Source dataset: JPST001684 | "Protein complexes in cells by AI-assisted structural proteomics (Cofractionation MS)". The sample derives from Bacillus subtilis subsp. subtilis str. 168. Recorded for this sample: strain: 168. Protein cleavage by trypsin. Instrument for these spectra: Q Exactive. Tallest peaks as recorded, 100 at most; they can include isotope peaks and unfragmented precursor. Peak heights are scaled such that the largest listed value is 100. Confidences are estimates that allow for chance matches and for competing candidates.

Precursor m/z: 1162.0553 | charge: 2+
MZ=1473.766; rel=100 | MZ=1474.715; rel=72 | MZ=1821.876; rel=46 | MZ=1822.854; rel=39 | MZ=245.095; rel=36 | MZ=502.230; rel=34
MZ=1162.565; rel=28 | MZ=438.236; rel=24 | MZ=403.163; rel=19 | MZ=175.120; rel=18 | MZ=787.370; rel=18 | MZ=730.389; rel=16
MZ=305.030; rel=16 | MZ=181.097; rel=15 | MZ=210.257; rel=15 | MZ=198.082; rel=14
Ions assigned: y1 +R 175.120, y6 730.389, y13 1473.766, y16 +GYQ 1821.876, b2 +M(+15.99)P 245.095, b4 +SA 403.163, b5 +V 502.230, b2-CH4SO 181.097, b5-CH4SO 438.236
Candidate peptides:
#1 M(+15.99)PSAVGYQPTLATEMGQLQER 90%
PTMs: oxidation on M1 | Monoisotopic mass: 2322.0984 Da | Mass error: -1.0 ppm | Backbone bonds with an ion: 6 of 20 | From protein: ATP synthase subunit beta (atpD, P37809) | Taxon: Bacillus subtilis | Neutral mass: 2322.096 Da | Stretches of unproven order: M1-P2, S3-A4, G6-Q8, P9-M15, G16-E20